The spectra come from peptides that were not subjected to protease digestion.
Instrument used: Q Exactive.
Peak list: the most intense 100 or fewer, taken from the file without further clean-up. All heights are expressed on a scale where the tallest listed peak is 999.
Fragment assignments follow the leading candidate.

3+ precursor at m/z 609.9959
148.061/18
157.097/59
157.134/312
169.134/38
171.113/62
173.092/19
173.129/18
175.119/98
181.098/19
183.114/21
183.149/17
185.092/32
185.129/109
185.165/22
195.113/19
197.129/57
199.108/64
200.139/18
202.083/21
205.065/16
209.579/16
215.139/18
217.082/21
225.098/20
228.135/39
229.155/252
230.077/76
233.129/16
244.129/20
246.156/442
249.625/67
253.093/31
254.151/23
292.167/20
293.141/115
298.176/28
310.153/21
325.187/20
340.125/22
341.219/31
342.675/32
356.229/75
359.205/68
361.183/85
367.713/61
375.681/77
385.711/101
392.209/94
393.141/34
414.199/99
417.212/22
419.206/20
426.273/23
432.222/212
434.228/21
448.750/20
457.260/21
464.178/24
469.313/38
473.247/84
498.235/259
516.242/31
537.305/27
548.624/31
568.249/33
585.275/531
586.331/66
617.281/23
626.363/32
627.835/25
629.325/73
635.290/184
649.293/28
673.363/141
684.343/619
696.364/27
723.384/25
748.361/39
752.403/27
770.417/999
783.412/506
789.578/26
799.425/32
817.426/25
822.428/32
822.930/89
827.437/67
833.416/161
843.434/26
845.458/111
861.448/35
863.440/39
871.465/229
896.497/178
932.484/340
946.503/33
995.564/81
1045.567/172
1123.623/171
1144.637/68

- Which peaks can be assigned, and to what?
  175.119 y1 +R | 246.156 y2 +A | 361.183 y3 +D | 181.098 y3^2 | 249.625 y4^2 +H | 585.275 y5 +S | 293.141 y5^2 | 684.343 y6 +V | 342.675 y6^2 | 783.412 y7 +V | 392.209 y7^2 | 896.497 y8 +I | 448.750 y8^2 | 995.564 y9 +V | 1123.623 y11 +GA | 626.363 y12^2 +K | 822.428 y15^2 +NDY | 548.624 y15^3 | 185.129 b2 +AI | 414.199 b4 +ND | 833.416 b8 | 417.212 b8^2 | 932.484 b9 +V | 1045.567 b10 +I | 1144.637 b11 +V | 827.437 b16^2 | 568.249 y5-17 | 157.134 a2 | 171.113 internal AV | 200.139 internal IN-28 | 202.083 internal ND-28 | 225.098 internal SH | 228.135 internal IN | 230.077 internal ND | 253.093 internal HD | 292.167 internal YK | 340.125 internal SHD | 341.219 internal GAVI | 356.229 internal KGAV | 393.141 internal NDY

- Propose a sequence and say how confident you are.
  AINDYKGAVIVVSHDAR (near certain, 99%)